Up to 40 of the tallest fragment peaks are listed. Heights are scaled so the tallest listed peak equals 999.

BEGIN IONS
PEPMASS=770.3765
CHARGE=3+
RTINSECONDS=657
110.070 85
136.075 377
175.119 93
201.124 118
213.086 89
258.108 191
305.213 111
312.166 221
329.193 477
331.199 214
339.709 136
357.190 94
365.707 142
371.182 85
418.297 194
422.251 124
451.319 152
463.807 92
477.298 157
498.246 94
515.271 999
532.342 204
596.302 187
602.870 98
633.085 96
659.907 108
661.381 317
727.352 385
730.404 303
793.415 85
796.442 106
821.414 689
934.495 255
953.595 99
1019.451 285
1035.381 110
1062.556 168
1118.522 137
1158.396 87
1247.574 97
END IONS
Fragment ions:
175.119 → y1 +R
329.193 → y3 +PG
515.271 → y4 +W
727.352 → y6 +PD
1019.451 → y8 +YE
1118.522 → y9 +V
1247.574 → y10 +E
418.297 → b1 +(+304.21)-L
532.342 → b2 +N
661.381 → b3 +E
821.414 → b4 +C(+57.02)
934.495 → b5 +L
1062.556 → b6 +Q
312.166 → y3-NH3
498.246 → y4-NH3
793.415 → a4
213.086 → PD internal
258.108 → QE internal
136.075 → imm Y
305.213 → tag ion
Ranking:
* (+304.21)-LNEC(+57.02)LQEVYEPDWPGR (confidence 99%)
Mass error: -1.8 ppm
Share of listed intensity explained: 68%
Bond coverage: 12 of 15
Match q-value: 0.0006
Protein's organism: Homo sapiens
Precursor neutral mass: 2308.108 Da
Order taken from the database: Y9-E10, P11-D12, P14-G15

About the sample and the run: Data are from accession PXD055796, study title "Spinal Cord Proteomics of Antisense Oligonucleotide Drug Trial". Material from Homo sapiens was analysed. Conditions of this sample: run type: fraction series; material: spinal cord tissue; extract: high-pH reversed-phase peptide fraction; fraction: 55. Peptides were generated by digestion with trypsin. How were the spectra acquired? On Orbitrap Astral, using HCD.